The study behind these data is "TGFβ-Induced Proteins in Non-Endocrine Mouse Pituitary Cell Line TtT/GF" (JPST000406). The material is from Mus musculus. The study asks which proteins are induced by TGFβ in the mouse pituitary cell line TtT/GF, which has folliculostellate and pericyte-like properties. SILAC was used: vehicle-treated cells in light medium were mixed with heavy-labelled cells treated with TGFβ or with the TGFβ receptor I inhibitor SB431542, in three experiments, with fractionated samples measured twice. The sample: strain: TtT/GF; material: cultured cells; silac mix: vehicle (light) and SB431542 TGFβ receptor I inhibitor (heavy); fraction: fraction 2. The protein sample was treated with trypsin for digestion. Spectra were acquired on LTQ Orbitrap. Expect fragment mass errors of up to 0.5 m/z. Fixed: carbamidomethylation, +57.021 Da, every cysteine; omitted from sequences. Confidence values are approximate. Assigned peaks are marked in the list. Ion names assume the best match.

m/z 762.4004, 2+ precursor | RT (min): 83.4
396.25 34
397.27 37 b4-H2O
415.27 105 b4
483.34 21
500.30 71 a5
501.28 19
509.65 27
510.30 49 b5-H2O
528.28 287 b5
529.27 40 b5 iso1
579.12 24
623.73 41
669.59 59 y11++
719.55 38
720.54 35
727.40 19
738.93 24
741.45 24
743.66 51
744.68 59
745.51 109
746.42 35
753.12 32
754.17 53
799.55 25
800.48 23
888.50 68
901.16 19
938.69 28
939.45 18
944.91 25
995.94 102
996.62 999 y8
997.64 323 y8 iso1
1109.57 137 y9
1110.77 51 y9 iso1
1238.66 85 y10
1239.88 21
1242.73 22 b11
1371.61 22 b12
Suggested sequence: ADVEIPFEEVLEK(+6.02), almost certain, 99%
Calculated mass: 1522.7862 Da
Error: +0.0 ppm
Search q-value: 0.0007
Species: Mus musculus
Neutral mass: 1522.786 Da